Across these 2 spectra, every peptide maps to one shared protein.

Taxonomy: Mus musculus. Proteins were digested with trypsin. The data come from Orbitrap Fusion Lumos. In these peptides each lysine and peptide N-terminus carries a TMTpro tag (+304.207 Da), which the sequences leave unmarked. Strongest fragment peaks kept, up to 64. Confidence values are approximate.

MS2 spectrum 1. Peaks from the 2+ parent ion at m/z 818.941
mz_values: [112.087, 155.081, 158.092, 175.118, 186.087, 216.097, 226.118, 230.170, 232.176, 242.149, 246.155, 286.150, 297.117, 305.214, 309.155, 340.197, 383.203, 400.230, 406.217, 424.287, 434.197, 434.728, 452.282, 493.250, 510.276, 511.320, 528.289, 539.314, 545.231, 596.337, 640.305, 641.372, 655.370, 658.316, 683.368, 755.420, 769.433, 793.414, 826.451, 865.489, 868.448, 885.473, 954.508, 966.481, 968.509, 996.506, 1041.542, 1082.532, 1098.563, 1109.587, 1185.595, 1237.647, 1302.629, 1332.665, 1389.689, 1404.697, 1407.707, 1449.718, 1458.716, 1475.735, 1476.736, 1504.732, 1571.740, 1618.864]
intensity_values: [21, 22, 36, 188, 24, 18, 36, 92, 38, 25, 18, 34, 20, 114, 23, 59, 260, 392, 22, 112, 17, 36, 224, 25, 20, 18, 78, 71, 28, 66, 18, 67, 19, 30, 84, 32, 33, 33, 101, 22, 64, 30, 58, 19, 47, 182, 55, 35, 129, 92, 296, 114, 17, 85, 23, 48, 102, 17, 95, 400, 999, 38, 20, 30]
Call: FSGSQGQLQPGAR
Confidence in the match: confident, 99%
Matched peaks: [(175.118, "y(1)"), (246.155, "y(2)"), (400.230, "y(4)"), (528.289, "y(5)"), (641.372, "y(6)"), (769.433, "y(7)"), (826.451, "y(8)"), (954.508, "y(9)"), (1041.542, "y(10)"), (1098.563, "y(11)"), (1185.595, "y(12)"), (452.282, "b(1)"), (539.314, "b(2)"), (596.337, "b(3)"), (683.368, "b(4)"), (868.448, "b(6)"), (996.506, "b(7)"), (1109.587, "b(8)"), (1237.647, "b(9)"), (158.092, "y(1)-NH3"), (286.150, "y(3)-NH3"), (383.203, "y(4)-NH3"), (793.414, "b(5)-H2O"), (424.287, "a(1)"), (511.320, "a(2)"), (655.370, "a(4)"), (968.509, "a(7)"), (155.081, "int PG"), (186.087, "int QG"), (216.097, "int SQ"), (226.118, "int QP"), (242.149, "int QL"), (112.087, "immonium R-NH3"), (305.214, "cleaved tag")]

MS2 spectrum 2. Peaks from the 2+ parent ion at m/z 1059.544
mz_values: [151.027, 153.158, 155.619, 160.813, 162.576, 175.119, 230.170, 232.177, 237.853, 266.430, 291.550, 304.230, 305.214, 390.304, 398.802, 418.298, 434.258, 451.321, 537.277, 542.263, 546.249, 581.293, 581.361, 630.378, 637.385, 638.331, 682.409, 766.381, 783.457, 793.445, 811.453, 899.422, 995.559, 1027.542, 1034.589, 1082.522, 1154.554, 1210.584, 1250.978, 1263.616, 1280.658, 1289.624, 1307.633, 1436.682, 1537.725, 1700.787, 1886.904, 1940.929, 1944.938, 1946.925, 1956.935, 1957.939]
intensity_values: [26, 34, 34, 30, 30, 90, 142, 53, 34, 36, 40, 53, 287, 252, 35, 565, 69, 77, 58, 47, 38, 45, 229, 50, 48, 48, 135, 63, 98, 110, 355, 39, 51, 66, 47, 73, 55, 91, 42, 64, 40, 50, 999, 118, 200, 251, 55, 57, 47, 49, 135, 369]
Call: LYTEPGASQTQTGASFR
Confidence in the match: confident, 99%
Matched peaks: [(175.119, "y(1)"), (537.277, "y(5)"), (638.331, "y(6)"), (766.381, "y(7)"), (1082.522, "y(10)"), (1210.584, "y(12)"), (1307.633, "y(13)"), (1436.682, "y(14)"), (1537.725, "y(15)"), (1700.787, "y(16)"), (418.298, "b(1)"), (581.361, "b(2)"), (682.409, "b(3)"), (811.453, "b(4)"), (1289.624, "y(13)-H2O"), (793.445, "b(4)-H2O"), (390.304, "a(1)"), (783.457, "a(4)"), (305.214, "cleaved tag")]

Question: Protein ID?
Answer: Collagen alpha-1(XVIII) chain (Col18a1, P39061).